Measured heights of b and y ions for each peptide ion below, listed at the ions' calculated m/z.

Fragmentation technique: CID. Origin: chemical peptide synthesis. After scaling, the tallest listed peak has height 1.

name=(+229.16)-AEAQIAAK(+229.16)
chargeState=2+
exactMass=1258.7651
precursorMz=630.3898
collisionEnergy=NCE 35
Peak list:
301.207=0.280 (b1)
316.221=0.020 (y4 2+)
376.276=0.600 (y1)
415.768=0.020 (y6 2+)
430.250=0.680 (b2)
447.313=0.570 (y2)
501.287=0.500 (b3)
518.350=1.000 (y3)
742.430=0.710 (b5)
759.493=0.290 (y5)
813.467=0.490 (b6)
830.530=0.620 (y6)
884.504=0.390 (b7)
959.572=0.300 (y7)

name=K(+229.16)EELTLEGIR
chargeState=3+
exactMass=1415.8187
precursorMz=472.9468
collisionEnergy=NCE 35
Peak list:
173.116=0.010 (y3 2+)
175.119=0.180 (y1)
244.158=0.120 (b2 2+)
288.203=0.060 (y2)
294.179=0.040 (y5 2+)
308.679=0.030 (b3 2+)
344.703=0.080 (y6 2+)
345.224=1.000 (y3)
365.221=0.570 (b4 2+)
401.245=0.240 (y7 2+)
415.745=0.240 (b5 2+)
487.308=0.150 (b2)
530.288=0.040 (y9 2+)
536.808=0.250 (b7 2+)
565.319=0.050 (b8 2+)
587.351=0.970 (y5)
616.350=0.190 (b3)
621.861=0.090 (b9 2+)
688.399=0.770 (y6)
729.434=0.280 (b4)
801.483=0.060 (y7)
830.482=0.060 (b5)

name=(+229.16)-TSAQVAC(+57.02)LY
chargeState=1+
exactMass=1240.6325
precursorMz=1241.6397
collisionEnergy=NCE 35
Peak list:
418.250=0.130 (b2)
489.287=0.270 (b3)
617.346=1.000 (b4)
716.414=0.910 (b5)
787.451=0.750 (b6)
947.482=0.920 (b7)
1060.566=0.530 (b8)

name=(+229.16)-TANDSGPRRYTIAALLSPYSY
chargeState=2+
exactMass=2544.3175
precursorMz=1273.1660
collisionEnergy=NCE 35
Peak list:
516.298=0.030 (b3)
529.229=0.040 (y4)
616.261=0.020 (y5)
631.325=0.240 (b4)
718.357=0.020 (b5)
775.378=0.010 (b6)
816.936=0.020 (b13 2+)
852.455=0.040 (b14 2+)
908.997=0.050 (b15 2+)
913.467=0.010 (y8)
914.491=0.020 (y16 2+)
958.007=1.000 (y17 2+)
965.539=0.070 (b16 2+)
984.504=0.010 (y9)
1009.055=0.050 (b17 2+)
1015.521=0.030 (y18 2+)
1028.532=0.030 (b8)
1057.581=0.010 (b18 2+)
1108.061=0.020 (y20 2+)
1139.113=0.040 (b19 2+)
1182.629=0.140 (b20 2+)
1184.633=0.020 (b9)
1517.800=0.050 (y13)
1770.954=0.010 (y15)
1827.975=0.010 (y16)
1915.007=0.130 (y17)

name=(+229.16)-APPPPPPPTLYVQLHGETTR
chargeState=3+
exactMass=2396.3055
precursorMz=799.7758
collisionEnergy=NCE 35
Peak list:
301.207=0.240 (b1)
350.672=0.020 (y6 2+)
377.214=0.080 (y3)
398.260=0.150 (b2)
471.244=0.020 (y8 2+)
495.313=0.040 (b3)
506.257=0.070 (y4)
520.778=0.070 (y9 2+)
563.278=0.300 (y5)
592.366=0.050 (b4)
602.309=0.150 (y10 2+)
658.852=0.050 (y11 2+)
689.418=0.090 (b5)
700.337=1.000 (y6)
757.902=0.110 (y13 2+)
786.471=0.060 (b6)
806.428=0.110 (y14 2+)
813.421=0.180 (y7)
854.954=0.600 (y15 2+)
883.524=0.020 (b7)
903.481=0.400 (y16 2+)
918.024=0.190 (b15 2+)
941.480=0.270 (y8)
946.535=0.050 (b16 2+)
952.007=0.760 (y17 2+)
980.577=0.070 (b8)
1000.534=0.140 (y18 2+)
1011.057=0.110 (b17 2+)
1040.548=0.210 (y9)
1049.060=0.800 (y19 2+)
1061.580=0.030 (b18 2+)
1081.624=0.040 (b9)
1112.104=0.070 (b19 2+)
1194.708=0.050 (b10)
1203.612=0.130 (y10)
1316.696=0.030 (y11)
1357.772=0.020 (b11)
1417.743=0.020 (y12)
1456.840=0.020 (b12)
1514.796=0.100 (y13)
1611.849=0.130 (y14)
1708.902=0.070 (y15)
1805.954=0.010 (y16)

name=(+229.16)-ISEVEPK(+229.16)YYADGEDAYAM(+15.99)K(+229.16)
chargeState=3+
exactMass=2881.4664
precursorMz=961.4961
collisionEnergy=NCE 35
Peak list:
376.276=0.034 (y1)
559.329=0.069 (b3)
621.379=0.069 (b7 2+)
658.397=0.034 (b4)
702.911=0.069 (b8 2+)
757.412=0.034 (y4)
784.442=0.138 (b9 2+)
787.440=0.207 (b5)
819.961=0.103 (b10 2+)
828.449=0.138 (y5)
877.474=1.000 (b11 2+)
943.476=0.069 (y6)
970.506=0.034 (b13 2+)
1028.020=0.448 (b14 2+)
1048.524=0.138 (y14 2+)
1063.538=0.103 (b15 2+)
1129.540=0.172 (y8)
1145.070=0.103 (b16 2+)
1162.580=0.034 (y16 2+)
1180.589=0.103 (b17 2+)
1270.617=0.069 (y18 2+)